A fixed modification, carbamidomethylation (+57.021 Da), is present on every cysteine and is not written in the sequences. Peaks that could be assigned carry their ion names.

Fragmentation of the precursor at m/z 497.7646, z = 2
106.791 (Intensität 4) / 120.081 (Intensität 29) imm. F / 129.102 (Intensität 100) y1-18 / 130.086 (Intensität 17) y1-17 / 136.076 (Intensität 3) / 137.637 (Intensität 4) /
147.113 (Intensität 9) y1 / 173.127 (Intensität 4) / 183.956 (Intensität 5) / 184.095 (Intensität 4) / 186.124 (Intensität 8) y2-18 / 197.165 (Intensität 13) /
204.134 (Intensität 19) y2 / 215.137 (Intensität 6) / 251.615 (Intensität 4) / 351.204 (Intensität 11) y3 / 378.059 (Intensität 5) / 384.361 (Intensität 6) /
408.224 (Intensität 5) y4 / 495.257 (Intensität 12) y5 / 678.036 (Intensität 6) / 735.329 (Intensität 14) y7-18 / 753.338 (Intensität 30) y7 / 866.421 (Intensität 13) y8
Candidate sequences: {"KIEESGFGK": 0.99}
PTMs: none; Matched intensity: 81%; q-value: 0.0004; Protein: Formate--tetrahydrofolate ligase (fhs, S6A2T9)

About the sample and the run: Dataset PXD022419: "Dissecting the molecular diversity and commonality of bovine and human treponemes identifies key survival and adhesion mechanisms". Experimental condition: organism: Treponema pedis; material: cell pellet. For digestion, trypsin was used. Measured on Q Exactive.